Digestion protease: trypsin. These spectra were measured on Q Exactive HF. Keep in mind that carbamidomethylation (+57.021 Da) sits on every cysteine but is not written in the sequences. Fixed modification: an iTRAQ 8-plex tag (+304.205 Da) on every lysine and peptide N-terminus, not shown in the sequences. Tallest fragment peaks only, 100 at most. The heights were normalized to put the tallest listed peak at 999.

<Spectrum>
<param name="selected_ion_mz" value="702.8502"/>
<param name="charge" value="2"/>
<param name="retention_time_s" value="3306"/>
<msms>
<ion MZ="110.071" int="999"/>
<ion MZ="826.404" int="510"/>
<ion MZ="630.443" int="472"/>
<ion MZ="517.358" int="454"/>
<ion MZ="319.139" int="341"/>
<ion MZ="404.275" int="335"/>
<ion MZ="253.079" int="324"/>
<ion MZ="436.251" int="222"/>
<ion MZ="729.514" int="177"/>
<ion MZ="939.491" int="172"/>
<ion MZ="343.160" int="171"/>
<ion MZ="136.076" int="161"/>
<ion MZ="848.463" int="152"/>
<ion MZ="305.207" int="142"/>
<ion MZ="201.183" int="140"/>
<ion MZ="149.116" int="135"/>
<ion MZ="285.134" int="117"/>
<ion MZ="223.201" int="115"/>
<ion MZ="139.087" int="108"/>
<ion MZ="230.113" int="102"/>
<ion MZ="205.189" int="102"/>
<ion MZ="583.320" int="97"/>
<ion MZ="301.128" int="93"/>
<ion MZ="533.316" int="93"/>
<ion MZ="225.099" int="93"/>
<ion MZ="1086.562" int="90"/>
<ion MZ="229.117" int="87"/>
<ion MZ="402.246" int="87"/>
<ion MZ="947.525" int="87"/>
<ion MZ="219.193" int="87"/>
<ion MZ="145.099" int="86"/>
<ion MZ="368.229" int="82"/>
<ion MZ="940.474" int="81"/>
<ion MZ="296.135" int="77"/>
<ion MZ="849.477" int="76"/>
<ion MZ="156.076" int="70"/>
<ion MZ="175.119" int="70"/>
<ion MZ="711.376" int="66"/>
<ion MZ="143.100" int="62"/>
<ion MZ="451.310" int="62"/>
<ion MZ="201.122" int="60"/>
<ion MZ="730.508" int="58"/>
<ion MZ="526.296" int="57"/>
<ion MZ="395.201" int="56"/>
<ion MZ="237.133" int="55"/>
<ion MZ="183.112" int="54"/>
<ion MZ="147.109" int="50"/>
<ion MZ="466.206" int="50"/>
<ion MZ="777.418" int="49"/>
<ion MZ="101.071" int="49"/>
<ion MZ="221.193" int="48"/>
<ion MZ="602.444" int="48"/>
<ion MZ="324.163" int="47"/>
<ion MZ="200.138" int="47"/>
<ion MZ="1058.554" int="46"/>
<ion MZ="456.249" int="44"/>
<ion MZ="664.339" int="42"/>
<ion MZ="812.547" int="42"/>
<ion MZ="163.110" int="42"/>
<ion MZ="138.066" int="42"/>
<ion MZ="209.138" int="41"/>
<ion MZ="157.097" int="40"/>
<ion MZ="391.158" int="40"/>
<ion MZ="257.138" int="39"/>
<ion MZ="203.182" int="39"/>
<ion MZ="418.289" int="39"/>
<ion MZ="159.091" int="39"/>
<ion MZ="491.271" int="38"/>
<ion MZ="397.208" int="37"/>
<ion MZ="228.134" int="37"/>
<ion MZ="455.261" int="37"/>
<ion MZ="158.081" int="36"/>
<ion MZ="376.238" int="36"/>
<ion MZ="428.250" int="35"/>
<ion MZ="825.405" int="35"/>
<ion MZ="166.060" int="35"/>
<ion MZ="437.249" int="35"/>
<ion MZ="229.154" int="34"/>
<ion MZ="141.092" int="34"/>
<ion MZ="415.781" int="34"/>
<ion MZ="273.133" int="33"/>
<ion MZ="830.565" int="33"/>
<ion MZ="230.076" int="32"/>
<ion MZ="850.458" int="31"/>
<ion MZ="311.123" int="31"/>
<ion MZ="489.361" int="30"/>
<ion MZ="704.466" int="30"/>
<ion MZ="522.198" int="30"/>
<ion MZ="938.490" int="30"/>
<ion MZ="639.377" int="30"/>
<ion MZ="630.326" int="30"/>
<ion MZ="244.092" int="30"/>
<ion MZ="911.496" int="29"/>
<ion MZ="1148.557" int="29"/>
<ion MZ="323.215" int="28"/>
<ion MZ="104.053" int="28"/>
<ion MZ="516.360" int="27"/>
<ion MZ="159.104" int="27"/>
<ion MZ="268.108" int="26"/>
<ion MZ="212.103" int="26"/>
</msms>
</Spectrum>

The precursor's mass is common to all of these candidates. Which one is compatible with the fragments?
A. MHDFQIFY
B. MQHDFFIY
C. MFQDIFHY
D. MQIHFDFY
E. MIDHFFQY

MFQDIFHY, choice C.

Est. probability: 0.98
Fragment assignments:
- immonium Q, 101.071
- immonium M, 104.053
- immonium H, 110.071
- immonium Y, 136.076
- y(2)-H2O, 301.128
- y(2), 319.139
- int FQD, 391.158
- b(1), 436.251
- y(3), 466.206
- b(2), 583.320
- b(3), 711.376
- b(4), 826.404
- a(5), 911.496
- b(5), 939.491
- a(6), 1058.554
- b(6), 1086.562